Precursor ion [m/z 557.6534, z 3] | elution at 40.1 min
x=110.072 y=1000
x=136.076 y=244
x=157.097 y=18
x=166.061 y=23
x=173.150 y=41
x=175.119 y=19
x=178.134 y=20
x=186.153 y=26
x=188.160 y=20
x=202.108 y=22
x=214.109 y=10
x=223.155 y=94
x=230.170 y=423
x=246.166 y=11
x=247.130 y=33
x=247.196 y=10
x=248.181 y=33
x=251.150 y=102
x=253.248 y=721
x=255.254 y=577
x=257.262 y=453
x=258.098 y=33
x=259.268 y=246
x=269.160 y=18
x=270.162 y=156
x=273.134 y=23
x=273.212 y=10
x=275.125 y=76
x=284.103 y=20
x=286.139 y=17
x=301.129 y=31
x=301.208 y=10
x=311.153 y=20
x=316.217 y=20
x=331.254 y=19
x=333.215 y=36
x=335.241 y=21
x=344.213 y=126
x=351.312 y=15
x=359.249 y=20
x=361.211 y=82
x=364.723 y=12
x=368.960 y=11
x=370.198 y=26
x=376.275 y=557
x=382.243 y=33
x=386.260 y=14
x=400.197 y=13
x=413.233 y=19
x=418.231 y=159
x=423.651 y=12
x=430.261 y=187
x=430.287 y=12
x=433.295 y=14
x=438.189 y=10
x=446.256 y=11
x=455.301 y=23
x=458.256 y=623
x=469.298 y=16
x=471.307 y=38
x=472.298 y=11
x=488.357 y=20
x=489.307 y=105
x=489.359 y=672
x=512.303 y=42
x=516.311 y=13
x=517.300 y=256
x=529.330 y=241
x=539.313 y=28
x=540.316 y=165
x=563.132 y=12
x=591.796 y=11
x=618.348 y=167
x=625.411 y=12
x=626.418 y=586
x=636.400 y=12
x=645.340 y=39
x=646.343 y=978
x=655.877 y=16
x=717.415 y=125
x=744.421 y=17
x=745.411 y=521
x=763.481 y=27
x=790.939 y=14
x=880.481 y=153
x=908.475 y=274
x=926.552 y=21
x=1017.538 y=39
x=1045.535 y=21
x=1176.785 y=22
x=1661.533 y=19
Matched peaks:
* 376.275 = y1 +K(tmt)
* 489.359 = y2 +L
* 626.418 = y3 +H
* 763.481 = y4 +H
* 382.243 = y4(2+)
* 655.877 = y9(2+)
* 361.211 = b1 +(tmt)-M
* 418.231 = b2 +G
* 517.300 = b3 +V
* 646.343 = b4 +E
* 745.411 = b5 +V
* 908.475 = b6 +Y
* 1045.535 = b7 +H
* 591.796 = b8(2+) +H
* 359.249 = y1-17
* 333.215 = a1
* 489.307 = a3
* 618.348 = a4
* 717.415 = a5
* 880.481 = a6
* 1017.538 = a7
* 157.097 = int GV
* 223.155 = int HL-28
* 247.130 = int HH-28
* 251.150 = int HL
* 273.134 = int YH-28
* 275.125 = int HH
* 286.139 = int GVE
* 301.129 = int YH
* 400.197 = int VYH
* 438.189 = int YHH
* 110.072 = H immonium
* 136.076 = Y immonium
* 230.170 = intact tag
Possible peptides:
  (tmt)-MGVEVYHHLK(tmt) | confident, 99%
PTMs: a TMT 6/10/11-plex tag on the N-terminus and a TMT 6/10/11-plex tag on K10; Mass error: +0.2 ppm; Matched intensity: 61%; Bond coverage: 9 of 9; Measured neutral mass: 1669.938 Da; Order not fixed by the main ion series: none

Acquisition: The sample was sourced from Lathyrus oleraceus subsp. oleraceus. The sample: material: seed protein isolate. The digest was prepared with trypsin. Data acquired on Q Exactive.